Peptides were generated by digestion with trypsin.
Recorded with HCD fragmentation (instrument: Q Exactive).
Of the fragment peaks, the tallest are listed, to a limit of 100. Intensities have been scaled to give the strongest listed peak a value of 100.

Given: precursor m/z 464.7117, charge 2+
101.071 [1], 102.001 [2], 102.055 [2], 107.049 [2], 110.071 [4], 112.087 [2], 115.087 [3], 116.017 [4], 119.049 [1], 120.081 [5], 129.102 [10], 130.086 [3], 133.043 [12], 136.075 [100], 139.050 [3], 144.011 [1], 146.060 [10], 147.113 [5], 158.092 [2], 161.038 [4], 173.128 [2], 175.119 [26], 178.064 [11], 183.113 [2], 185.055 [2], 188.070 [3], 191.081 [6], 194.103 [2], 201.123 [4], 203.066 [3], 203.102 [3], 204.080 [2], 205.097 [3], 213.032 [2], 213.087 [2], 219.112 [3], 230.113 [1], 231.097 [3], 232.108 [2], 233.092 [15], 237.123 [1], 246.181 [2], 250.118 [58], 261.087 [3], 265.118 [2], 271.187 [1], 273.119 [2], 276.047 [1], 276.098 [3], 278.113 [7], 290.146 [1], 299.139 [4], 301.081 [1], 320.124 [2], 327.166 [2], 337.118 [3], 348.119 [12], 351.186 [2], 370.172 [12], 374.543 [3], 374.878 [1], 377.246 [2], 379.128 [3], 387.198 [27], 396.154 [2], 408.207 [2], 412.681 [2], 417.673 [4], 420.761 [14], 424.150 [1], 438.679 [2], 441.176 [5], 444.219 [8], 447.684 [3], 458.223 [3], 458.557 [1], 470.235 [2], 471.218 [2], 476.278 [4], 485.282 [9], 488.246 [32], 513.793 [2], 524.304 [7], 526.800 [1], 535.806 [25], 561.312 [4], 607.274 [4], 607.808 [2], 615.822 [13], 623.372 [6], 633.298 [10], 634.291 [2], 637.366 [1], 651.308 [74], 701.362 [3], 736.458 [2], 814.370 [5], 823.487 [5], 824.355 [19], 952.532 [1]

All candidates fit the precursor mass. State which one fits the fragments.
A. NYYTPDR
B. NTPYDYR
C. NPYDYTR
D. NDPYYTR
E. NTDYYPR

A fits best.

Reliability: firm, 99%
Fragment assignments: 136.075 [immonium Y] | 651.308 [y5] | 250.118 [a2] | 488.246 [y4] | 387.198 [y3] | 175.119 [y1] | 370.172 [y3-NH3] | 633.298 [y5-H2O] | 278.113 [b2] | 814.370 [y6] | 441.176 [b3] | 261.087 [b2-NH3] | 213.087 [internal PD] | 112.087 [immonium R-NH3] | 273.119 [y2-NH3] | 265.118 [internal YT] | 471.218 [y4-NH3] | 470.235 [y4-H2O] | 158.092 [y1-NH3] | 424.150 [b3-NH3] | 237.123 [internal YT-CO] | 290.146 [y2]